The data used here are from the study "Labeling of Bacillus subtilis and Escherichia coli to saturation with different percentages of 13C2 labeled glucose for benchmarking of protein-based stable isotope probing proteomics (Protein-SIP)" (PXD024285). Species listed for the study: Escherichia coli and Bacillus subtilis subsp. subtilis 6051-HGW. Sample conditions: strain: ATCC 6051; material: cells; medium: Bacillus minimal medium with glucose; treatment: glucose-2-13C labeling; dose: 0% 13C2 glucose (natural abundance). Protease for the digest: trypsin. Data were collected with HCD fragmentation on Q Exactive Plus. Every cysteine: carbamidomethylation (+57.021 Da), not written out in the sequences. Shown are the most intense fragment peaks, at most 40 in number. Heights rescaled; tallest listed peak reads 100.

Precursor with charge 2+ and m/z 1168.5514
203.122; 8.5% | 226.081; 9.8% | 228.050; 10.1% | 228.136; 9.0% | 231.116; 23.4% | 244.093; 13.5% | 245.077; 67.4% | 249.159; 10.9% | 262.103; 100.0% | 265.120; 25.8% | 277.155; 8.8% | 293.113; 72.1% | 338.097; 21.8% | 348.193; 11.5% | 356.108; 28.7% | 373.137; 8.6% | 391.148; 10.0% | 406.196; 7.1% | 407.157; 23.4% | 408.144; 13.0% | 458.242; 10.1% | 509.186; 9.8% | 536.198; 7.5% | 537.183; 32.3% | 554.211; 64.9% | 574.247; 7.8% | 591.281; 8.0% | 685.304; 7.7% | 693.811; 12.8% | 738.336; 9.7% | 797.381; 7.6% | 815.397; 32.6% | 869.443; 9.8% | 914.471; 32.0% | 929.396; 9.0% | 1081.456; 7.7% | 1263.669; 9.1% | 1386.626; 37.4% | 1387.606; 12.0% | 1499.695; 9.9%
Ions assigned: 262.103 [y2 +NE], 391.148 [y3 +E], 554.211 [y4 +Y], 738.336 [y6 +AI], 231.116 [b2 +VM], 458.242 [b4 +VQ], 815.397 [b7 +LDE], 914.471 [b8 +V], 1386.626 [b12], 1499.695 [b13 +L], 244.093 [y2-18], 245.077 [y2-17], 373.137 [y3-18], 536.198 [y4-18], 537.183 [y4-17], 797.381 [b7-18], 203.122 [a2], 228.136 [int. VQ], 249.159 [int. IY-28], 265.120 [int. YE-28], 277.155 [int. IY], 293.113 [int. YE], 348.193 [int. AIY], 406.196 [int. IYE], 407.157 [int. YEN]
Best match: VMVQLDEVDQNDLVAIYENE (almost certain)
Modified residues: none; Chemical formula: C100H158N24O38S; Calculated monoisotopic mass: 2335.0890 Da; Mass error: -0.3 ppm; Intensity explained: 78%; Cleavages seen: 10 of 19; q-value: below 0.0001; Protein match: Bifunctional protein PyrR (pyrR, P39765); Protein positions: 162-181; Taxon: Bacillus subtilis; Neutral mass: 2335.088 Da; Residues whose order the peaks leave open: V1-M2, V3-Q4, L5-E7, D9-D12, A15-I16, N19-E20